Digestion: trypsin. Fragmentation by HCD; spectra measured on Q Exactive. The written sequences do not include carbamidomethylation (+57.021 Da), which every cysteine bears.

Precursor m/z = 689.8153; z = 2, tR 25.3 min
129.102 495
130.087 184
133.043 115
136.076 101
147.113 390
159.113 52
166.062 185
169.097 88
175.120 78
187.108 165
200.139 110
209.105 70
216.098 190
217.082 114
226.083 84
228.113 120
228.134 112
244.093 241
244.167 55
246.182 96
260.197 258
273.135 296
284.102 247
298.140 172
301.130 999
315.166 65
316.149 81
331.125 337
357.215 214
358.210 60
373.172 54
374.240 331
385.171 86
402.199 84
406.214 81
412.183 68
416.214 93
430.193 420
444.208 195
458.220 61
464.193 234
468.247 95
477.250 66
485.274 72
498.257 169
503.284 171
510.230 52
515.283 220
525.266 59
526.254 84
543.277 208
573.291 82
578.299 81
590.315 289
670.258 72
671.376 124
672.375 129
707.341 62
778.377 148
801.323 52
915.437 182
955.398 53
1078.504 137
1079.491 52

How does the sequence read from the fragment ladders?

Charge 2+ and m/z 689.8153 put the neutral mass of the precursor at 1377.616 Da.

y series, read from the C-terminus, beginning at water plus a proton (19.018):
y1 147.113: +128.095 = K
y2 246.182: +99.069 = V
y3 406.214: +160.032 = C(+57.02)
y4 477.250: +71.036 = A
y5 578.299: +101.049 = T
y6 707.341: +129.042 = E
y7 778.377: +71.036 = A
y8 915.437: +137.060 = H
y9 1078.504: +163.067 = Y
Final y -> MH+: 300.12 = possibly H + Y, or N + W (order not shown)

b series, reading in from the N-terminus, initial value a proton (1.007):
b2 301.130: +300.123 = possibly H + Y, or N + W (order not shown)
b3 464.193: +163.063 = Y

These singly charged ions give only part of the sequence: [300.123]YHAETACVK.

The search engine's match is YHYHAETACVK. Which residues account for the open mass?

YH weighs 300.122, for the gap of 300.123.
Peptide mass: 1377.614 Da (calculated).

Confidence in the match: secure
Peak annotations: 147.113 y1, 246.182 y2, 406.214 y3, 477.250 y4, 578.299 y5, 707.341 y6, 778.377 y7, 915.437 y8, 458.220 y8++, 1078.504 y9, 301.130 b2, 464.193 b3, 129.102 y1-H2O, 130.087 y1-NH3, 955.398 b8-H2O, 273.135 a2, 373.172 internal AETA, 133.043 immonium C(cam), 136.076 immonium Y